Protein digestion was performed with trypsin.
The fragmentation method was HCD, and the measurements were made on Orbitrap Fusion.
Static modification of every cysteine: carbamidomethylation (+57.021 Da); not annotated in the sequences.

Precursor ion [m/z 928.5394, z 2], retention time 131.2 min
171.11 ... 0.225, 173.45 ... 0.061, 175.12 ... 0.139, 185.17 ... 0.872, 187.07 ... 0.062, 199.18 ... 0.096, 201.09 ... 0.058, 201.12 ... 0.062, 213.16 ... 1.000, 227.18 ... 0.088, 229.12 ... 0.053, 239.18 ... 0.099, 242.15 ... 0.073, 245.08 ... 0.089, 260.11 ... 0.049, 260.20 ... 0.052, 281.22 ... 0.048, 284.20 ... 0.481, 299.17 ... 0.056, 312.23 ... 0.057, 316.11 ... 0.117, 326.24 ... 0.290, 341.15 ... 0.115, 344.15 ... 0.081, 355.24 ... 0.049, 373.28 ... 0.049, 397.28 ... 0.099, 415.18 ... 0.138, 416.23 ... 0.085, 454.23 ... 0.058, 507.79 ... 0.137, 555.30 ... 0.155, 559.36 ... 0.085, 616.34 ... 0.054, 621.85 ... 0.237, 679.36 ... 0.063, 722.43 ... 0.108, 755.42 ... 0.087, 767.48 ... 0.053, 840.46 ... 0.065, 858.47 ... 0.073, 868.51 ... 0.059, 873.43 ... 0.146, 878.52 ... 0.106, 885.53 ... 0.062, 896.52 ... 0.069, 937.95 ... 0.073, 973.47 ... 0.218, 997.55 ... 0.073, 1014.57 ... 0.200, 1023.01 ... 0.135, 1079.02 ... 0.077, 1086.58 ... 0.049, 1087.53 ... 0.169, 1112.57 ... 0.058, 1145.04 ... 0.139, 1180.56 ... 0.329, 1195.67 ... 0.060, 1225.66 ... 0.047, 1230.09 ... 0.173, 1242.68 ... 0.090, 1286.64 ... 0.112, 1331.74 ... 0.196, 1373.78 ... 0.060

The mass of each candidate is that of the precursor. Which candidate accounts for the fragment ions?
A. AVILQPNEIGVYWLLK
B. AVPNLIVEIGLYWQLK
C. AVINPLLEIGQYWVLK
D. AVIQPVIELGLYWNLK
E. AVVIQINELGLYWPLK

A. Per candidate, the matched b and y ions number 9 for A, 2 for B, 3 for C, 3 for D and 2 for E.

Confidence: 99%
Ions assigned: b2 (171.11); y2 (260.20); b3 (284.20); y3 (373.28); b4 (397.28); y4 (559.36); y5 (722.43); y7 (878.52); y11 (1331.74)